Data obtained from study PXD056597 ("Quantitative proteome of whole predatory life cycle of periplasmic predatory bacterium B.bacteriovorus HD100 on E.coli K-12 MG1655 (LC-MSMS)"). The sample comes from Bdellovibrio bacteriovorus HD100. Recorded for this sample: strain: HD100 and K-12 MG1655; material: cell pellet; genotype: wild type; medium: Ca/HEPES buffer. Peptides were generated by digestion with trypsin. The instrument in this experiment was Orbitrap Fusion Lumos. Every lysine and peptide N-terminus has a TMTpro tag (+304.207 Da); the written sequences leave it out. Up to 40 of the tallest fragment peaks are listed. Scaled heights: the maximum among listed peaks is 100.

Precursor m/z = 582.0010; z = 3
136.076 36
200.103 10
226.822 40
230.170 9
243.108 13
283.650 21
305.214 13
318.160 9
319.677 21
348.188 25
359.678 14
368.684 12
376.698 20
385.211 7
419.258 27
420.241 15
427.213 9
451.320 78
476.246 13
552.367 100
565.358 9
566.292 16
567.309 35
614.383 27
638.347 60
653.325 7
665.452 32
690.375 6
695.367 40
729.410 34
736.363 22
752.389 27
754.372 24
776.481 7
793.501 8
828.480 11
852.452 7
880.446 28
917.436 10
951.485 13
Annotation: 200.103 QA internal, 243.108 GGQ internal, 305.214 cleaved tag, 420.241 b1, 451.320 y1, 552.367 y2, 567.309 b2, 638.347 b3, 665.452 y3, 695.367 b4, 752.389 b5, 776.481 y4-NH3, 852.452 a6, 880.446 b6, 951.485 b7
Plausible peptides:
1. DFAGGQAQITK - confident, 99%
Chemical formula: C65[13C]14H128N16[15N]4O23
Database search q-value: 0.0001
Protein: Flagellar basal-body rod protein FlgG (flgG, Q6MQE0)
Protein positions: 80-90
Precursor neutral mass: 1742.981 Da
Order taken from the database: none
Looks chimeric with: NM[Oxidation]STYVDYK, charge 3, m/z 582.31; its peaks: 566.292 b2, 614.383 y2, 653.325 b3, 729.410 y3, 754.372 b4, 828.480 y4, 917.436 b5